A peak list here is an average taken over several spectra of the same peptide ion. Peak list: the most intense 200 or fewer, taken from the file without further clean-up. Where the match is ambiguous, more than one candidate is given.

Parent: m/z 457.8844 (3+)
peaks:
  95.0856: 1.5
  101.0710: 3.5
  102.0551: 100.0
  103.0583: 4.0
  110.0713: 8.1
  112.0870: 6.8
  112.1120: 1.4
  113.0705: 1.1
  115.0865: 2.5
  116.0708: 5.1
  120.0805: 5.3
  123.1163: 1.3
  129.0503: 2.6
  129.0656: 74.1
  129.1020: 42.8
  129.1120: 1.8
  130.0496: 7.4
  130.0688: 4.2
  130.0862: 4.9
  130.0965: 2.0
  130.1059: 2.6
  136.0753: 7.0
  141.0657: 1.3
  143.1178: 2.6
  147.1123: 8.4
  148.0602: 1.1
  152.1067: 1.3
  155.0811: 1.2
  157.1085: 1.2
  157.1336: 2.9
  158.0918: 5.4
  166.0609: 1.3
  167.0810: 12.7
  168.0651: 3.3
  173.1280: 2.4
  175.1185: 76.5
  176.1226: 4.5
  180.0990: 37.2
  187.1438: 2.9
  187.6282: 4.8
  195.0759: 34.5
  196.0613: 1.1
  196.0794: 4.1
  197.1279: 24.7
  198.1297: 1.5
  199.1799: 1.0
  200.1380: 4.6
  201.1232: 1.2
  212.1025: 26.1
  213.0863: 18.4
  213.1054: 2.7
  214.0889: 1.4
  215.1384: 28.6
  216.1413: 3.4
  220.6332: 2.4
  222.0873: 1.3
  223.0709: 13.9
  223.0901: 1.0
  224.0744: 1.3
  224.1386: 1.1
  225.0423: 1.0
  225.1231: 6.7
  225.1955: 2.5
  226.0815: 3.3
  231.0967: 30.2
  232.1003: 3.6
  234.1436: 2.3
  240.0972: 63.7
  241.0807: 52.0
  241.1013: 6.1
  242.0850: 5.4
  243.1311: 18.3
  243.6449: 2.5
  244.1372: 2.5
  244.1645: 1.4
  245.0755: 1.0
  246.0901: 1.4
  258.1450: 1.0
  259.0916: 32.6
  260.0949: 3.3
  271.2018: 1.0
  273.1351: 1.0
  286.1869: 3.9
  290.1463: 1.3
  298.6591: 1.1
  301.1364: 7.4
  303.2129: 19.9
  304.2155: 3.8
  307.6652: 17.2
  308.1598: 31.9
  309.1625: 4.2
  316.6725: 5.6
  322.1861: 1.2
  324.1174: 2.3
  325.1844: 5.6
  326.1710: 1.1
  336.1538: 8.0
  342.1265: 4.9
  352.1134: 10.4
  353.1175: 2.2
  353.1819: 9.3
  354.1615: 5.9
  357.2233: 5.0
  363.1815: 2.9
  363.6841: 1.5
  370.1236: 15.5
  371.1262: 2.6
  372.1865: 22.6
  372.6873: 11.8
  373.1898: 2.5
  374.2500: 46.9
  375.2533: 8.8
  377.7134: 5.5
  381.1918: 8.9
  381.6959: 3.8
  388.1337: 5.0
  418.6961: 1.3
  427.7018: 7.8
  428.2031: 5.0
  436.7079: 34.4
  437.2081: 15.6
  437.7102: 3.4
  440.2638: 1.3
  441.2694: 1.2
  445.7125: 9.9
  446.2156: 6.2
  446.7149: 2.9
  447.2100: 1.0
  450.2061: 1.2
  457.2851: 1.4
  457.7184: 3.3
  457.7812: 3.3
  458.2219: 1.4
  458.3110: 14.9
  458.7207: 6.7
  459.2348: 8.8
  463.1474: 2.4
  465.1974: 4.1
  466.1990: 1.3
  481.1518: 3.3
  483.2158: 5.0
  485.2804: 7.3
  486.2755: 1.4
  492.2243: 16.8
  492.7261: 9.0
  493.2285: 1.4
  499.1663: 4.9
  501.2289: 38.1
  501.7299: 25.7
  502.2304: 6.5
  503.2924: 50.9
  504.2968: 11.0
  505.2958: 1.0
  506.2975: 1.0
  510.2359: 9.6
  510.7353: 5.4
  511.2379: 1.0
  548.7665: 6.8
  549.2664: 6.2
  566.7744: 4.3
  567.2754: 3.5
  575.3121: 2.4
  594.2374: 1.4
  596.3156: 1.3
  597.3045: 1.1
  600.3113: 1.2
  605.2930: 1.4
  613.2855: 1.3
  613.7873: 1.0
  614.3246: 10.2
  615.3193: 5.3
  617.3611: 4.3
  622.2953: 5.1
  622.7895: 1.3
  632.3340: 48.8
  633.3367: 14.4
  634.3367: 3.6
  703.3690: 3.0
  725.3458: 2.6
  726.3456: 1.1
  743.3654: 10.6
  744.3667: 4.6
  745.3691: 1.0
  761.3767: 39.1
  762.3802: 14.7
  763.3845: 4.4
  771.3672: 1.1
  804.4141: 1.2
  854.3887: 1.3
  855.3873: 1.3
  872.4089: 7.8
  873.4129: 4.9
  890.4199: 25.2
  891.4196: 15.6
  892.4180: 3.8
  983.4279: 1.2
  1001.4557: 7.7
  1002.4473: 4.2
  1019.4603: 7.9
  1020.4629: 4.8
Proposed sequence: E(pyro)QLEEEEEAKR, 0.99
Elemental formula: C56H90N16O24
Matched intensity: 69%
Bonds covered: 9 of 10
From protein: Myosin-9 (Myh9, Q8VDD5)
Location: 1343-1353
Species: Mus musculus
Interpreted peaks: 175.1185 y1+ | 303.2129 y2+ | 374.2500 y3+ | 187.6282 y3++ | 503.2924 y4+ | 632.3340 y5+ | 316.6725 y5++ | 761.3767 y6+ | 381.1918 y6++ | 890.4199 y7+ | 445.7125 y7++ | 1019.4603 y8+ | 510.2359 y8++ | 566.7744 y9++ | 240.0972 b2+ | 353.1819 b3+ | 157.1085 y1-H2O+ | 158.0918 y1-NH3+ | 286.1869 y2-NH3+ | 357.2233 y3-NH3+ | 485.2804 y4-H2O+ | 614.3246 y5-H2O+ | 307.6652 y5-H2O++ | 308.1598 y5-NH3++ | 743.3654 y6-H2O+ | 372.1865 y6-H2O++ | 872.4089 y7-H2O+ | 436.7079 y7-H2O++ | 1001.4557 y8-H2O+ | 501.2289 y8-H2O++ | 622.2953 y10-NH3++ | 222.0873 b2-H2O+ | 223.0709 b2-NH3+ | 336.1538 b3-NH3+ | 465.1974 b4-NH3+ | 594.2374 b5-NH3+ | 212.1025 a2+ | 325.1844 a3+ | 200.1380 AK internal | 215.1384 LE-CO internal | 225.1231 LE-H2O internal | 231.0967 EE-CO internal | 241.0807 EE-H2O internal | 243.1311 LE internal | 259.0916 EE internal | 370.1236 EEE-H2O internal | 388.1337 EEE internal | 458.2219 EEAK internal | 101.0710 imm Q | 102.0551 imm E | 112.0870 imm R-NH3 | 129.1120 imm R | 103.0583 imm E isotope | 176.1226 y1+ isotope | 213.1054 a2+ isotope | 216.1413 LE-CO internal isotope | 224.0744 b2-NH3+ isotope | 232.1003 EE-CO internal isotope | 241.1013 b2+ isotope | 242.0850 EE-H2O internal isotope | 244.1372 LE internal isotope | 260.0949 EE internal isotope | 304.2155 y2+ isotope | 371.1262 EEE-H2O internal isotope | 372.6873 y6-H2O++ isotope | 373.1898 y6-H2O++ 2nd isotope | 375.2533 y3+ isotope | 381.6959 y6++ isotope | 437.2081 y7-H2O++ isotope | 437.7102 y7-H2O++ 2nd isotope | 446.2156 y7++ isotope | 446.7149 y7++ 2nd isotope | 447.2100 y7++ 3rd isotope | 466.1990 b4-NH3+ isotope | 486.2755 y4-H2O+ isotope | 501.7299 y8-H2O++ isotope | 502.2304 y8-H2O++ 2nd isotope | 504.2968 y4+ isotope | 505.2958 y4+ 2nd isotope | 510.7353 y8++ isotope | 511.2379 y8++ 2nd isotope | 567.2754 y9++ isotope | 615.3193 y5-H2O+ isotope | 622.7895 y10-NH3++ isotope | 633.3367 y5+ isotope | 634.3367 y5+ 2nd isotope | 744.3667 y6-H2O+ isotope | 745.3691 y6-H2O+ 2nd isotope | 762.3802 y6+ isotope | 763.3845 y6+ 2nd isotope | 873.4129 y7-H2O+ isotope | 891.4196 y7+ isotope | 892.4180 y7+ 2nd isotope | 1002.4473 y8-H2O+ isotope | 1020.4629 y8+ isotope

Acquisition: The sample under study is from Mus musculus. The data were collected using HCD fragmentation.